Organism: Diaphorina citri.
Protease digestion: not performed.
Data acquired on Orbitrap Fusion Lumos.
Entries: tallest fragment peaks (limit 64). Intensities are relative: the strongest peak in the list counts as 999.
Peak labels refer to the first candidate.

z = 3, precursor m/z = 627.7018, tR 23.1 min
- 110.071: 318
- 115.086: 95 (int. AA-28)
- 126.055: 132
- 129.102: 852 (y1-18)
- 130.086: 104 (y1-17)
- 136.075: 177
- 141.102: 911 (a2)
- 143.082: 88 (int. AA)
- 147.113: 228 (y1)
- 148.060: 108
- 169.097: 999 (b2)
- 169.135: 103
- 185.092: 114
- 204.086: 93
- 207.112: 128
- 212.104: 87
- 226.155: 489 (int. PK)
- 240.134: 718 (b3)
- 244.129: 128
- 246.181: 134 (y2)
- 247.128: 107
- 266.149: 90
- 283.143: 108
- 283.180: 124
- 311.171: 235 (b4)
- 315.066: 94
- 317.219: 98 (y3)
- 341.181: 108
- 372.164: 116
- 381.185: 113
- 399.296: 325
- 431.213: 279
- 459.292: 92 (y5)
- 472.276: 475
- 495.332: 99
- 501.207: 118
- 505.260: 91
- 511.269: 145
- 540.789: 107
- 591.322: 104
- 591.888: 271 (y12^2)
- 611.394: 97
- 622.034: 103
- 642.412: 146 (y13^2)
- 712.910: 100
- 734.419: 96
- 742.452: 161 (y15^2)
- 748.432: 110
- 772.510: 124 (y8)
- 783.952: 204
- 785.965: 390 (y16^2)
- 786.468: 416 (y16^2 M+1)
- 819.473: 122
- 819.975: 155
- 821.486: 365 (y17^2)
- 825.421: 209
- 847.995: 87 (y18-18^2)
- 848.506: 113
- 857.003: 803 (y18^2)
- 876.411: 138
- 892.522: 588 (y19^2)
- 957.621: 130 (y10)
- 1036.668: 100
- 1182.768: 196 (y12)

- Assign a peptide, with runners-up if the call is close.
  PAAASAETPKGKGKKAAAVK
ID confidence: near certain
Other possibilities: nothing close